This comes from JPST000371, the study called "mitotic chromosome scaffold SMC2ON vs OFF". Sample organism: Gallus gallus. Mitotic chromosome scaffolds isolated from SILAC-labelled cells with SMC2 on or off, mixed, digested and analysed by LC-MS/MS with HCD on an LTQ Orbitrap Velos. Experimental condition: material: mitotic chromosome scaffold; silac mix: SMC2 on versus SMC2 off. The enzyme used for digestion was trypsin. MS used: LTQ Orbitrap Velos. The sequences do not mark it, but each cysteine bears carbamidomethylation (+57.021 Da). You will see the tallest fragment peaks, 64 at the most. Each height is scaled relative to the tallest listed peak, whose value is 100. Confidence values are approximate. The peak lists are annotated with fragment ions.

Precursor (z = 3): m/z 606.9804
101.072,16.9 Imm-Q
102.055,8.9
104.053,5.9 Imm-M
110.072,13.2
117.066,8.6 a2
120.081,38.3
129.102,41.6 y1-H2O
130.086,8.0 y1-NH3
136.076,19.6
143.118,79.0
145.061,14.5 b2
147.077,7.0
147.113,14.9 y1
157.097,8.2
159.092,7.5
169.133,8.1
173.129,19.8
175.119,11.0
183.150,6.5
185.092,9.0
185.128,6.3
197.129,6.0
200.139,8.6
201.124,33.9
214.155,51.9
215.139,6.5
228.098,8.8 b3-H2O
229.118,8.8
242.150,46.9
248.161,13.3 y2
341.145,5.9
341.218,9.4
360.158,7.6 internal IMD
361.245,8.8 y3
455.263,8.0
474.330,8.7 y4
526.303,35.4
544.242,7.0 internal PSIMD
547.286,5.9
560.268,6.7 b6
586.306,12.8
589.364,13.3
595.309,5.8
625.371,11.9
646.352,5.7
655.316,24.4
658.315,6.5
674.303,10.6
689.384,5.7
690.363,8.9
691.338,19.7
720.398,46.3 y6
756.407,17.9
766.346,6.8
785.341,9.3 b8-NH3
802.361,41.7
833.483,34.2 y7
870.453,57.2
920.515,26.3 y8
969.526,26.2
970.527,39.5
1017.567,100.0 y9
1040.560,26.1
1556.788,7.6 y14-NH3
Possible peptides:
1) GSTAKDNQPSIMDILTK (99%)
Mods: none; Calculated mass: 1817.9193 Da; Source protein: DNA topoisomerase 2-alpha (TOP2A, O42130); Residues: 1428-1444; Protein's organism: Gallus gallus; Neutral mass: 1817.919 Da; Stretches of unproven order: G1-S2, T3-D6, N7-Q8, M12-D13